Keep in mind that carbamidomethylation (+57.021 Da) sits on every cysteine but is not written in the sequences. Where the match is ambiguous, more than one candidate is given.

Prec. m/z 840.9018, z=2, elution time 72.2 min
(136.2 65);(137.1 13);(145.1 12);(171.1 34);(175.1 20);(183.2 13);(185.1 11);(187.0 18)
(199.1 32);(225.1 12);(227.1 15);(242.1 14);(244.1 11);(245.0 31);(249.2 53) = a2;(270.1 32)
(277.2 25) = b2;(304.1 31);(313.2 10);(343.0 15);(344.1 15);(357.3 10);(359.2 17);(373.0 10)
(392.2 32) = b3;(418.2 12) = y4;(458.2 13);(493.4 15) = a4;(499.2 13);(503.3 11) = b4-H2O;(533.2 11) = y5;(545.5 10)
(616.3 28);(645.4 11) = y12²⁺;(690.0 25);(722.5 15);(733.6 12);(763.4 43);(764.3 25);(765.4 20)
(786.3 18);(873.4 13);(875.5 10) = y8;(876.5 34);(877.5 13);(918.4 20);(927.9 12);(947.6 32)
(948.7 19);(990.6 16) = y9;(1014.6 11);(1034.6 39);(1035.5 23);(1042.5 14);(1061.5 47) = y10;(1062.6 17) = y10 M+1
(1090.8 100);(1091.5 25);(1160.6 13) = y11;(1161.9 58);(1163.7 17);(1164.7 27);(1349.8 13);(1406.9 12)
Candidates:
* YLDEVADNLDDAVTK | 99%
Chemical formula: C72H113N17O29
Mass error: +0.0 ppm
Intensity explained: 19%
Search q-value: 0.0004
Protein: Urocanate hydratase (hutU, A0QRN3)
Protein positions: 206-220
Species: Mycolicibacterium smegmatis
Precursor neutral mass: 1679.789 Da

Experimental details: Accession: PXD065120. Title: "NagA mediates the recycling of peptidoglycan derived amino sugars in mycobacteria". The origin of the sample is Mycolicibacterium smegmatis. Whole-cell proteomics of Mycobacterium smegmatis wild type and a nagA deletion mutant grown in 7H9 medium to mid-exponential phase. The study asks how loss of the GlcNAc-6-P deacetylase NagA changes cell wall related protein abundance. Sample conditions: material: whole cells; medium: Middlebrook 7H9; time: mid-exponential phase (OD600 0.8); genotype: wild type. The digest was prepared with trypsin. Acquisition instrument: Orbitrap Fusion. The fragment scans are low resolution (about ±0.5 m/z).